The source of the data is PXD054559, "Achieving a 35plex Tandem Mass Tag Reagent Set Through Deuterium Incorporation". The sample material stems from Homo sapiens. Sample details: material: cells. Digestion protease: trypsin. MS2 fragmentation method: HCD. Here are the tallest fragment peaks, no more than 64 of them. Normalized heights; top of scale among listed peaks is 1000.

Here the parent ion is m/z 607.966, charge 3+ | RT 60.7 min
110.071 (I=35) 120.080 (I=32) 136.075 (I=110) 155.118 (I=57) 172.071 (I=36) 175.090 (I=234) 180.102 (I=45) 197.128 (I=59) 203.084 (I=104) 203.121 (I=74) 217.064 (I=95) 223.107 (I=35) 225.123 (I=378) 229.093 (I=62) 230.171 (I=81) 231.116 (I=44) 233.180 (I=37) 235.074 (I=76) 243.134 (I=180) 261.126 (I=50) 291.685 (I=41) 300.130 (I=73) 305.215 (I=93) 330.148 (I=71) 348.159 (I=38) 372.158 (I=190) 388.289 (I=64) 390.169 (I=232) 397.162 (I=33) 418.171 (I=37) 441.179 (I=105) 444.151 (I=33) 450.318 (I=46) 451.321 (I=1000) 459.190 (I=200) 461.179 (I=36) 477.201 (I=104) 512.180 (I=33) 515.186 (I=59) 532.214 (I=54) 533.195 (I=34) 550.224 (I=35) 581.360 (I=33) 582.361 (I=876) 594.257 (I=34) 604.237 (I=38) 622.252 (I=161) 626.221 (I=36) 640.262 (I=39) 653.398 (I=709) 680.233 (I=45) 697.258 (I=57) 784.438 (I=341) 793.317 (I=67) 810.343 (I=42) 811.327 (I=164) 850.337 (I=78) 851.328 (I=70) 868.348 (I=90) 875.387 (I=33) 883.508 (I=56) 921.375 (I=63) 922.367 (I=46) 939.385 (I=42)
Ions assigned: 136.075 is Imm-Y | 172.071 is int NG | 175.090 is int MA-CO | 203.084 is int MA | 203.121 is int VM-CO | 217.064 is int M[Oxidation]S-H2O | 225.123 is b2-H2O | 229.093 is int NGG | 231.116 is int VM | 235.074 is int M[Oxidation]S | 243.134 is b2 | 261.126 is int IM[Oxidation] | 291.685 is y2++ | 300.130 is int NGGA | 305.215 is tag ion | 330.148 is int IM[Oxidation]S-H2O | 348.159 is int IM[Oxidation]S | 372.158 is b3-H2O | 390.169 is b3 | 451.321 is y1 | 459.190 is b4-H2O | 477.201 is b4 | 512.180 is int M[Oxidation]SYN | 582.361 is y2 | 622.252 is b5-H2O | 640.262 is b5 | 653.398 is y3 | 784.438 is y4 | 793.317 is b7-H2O | 811.327 is b7 | 850.337 is b8-H2O | 851.328 is b8-NH3 | 868.348 is b8 | 875.387 is b9-CH4SO | 883.508 is y5 | 921.375 is b9-H2O | 922.367 is b9-NH3 | 939.385 is b9
Best hit: [Acetyl]-SIM[Oxidation]SYNGGAVMAMK[TMTpro]
Confidence: 0.99
Could also be: none found
Mods: acetylation on the N-terminus, oxidation on M3 and a TMTpro tag on K14; Elemental formula: C71[13C]7H129N17[15N]2O24S3; Theoretical neutral mass: 1820.8796 Da; Matched intensity: 84%; Backbone bonds with an ion: 11 of 13; From protein: Proteasome subunit beta type-3 (PSMB3, P49720); Residues: 2-15; Neutral mass: 1820.876 Da; Stretches of unproven order: S1-I2, N6-G7